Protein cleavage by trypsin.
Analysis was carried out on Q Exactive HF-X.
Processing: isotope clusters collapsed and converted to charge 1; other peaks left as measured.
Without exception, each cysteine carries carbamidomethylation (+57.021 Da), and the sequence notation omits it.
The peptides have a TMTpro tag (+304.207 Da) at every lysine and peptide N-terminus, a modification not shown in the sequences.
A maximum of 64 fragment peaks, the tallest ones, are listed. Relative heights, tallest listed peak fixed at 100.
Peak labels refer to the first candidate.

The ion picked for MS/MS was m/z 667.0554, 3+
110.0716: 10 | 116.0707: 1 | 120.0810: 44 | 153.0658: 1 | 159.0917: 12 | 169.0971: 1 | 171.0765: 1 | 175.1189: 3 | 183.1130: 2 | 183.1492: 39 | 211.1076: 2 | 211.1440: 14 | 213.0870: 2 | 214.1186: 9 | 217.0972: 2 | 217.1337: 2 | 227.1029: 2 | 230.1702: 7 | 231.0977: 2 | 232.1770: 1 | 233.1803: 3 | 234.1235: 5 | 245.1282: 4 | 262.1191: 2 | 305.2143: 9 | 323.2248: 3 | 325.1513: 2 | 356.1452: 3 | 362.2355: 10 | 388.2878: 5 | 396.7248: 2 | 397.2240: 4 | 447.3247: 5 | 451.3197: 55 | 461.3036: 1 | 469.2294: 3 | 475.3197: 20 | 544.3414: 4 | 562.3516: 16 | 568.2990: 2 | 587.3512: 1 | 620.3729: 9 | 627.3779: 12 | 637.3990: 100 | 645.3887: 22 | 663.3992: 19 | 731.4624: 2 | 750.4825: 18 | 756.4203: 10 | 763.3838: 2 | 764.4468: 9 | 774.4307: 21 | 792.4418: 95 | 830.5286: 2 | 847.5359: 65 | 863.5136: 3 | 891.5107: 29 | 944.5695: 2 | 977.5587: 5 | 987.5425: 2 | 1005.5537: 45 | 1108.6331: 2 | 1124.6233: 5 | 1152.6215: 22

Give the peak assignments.
- 451.3197: y1
- 637.3990: y2
- 750.4825: y3
- 847.5359: y4
- 362.2355: b1
- 475.3197: b2
- 562.3516: b3
- 663.3992: b4
- 792.4418: b5
- 891.5107: b6
- 1005.5537: b7
- 1152.6215: b8
- 620.3729: y2-NH3
- 544.3414: b3-H2O
- 645.3887: b4-H2O
- 774.4307: b5-H2O
- 987.5425: b7-H2O
- 447.3247: a2
- 764.4468: a5
- 863.5136: a6
- 977.5587: a7
- 1124.6233: a8
- 183.1492: internal PI-CO
- 211.1440: internal PI
- 213.0870: internal TE-H2O
- 214.1186: internal VN
- 217.1337: internal FP-CO
- 231.0977: internal TE
- 234.1235: internal NF-CO
- 245.1282: internal FP
- 262.1191: internal NF
- 397.2240: internal PIW
- 120.0810: immonium F
- 159.0917: immonium W
- 305.2143: intact tag

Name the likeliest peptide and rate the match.
1. GISTEVNFPIWK: 99%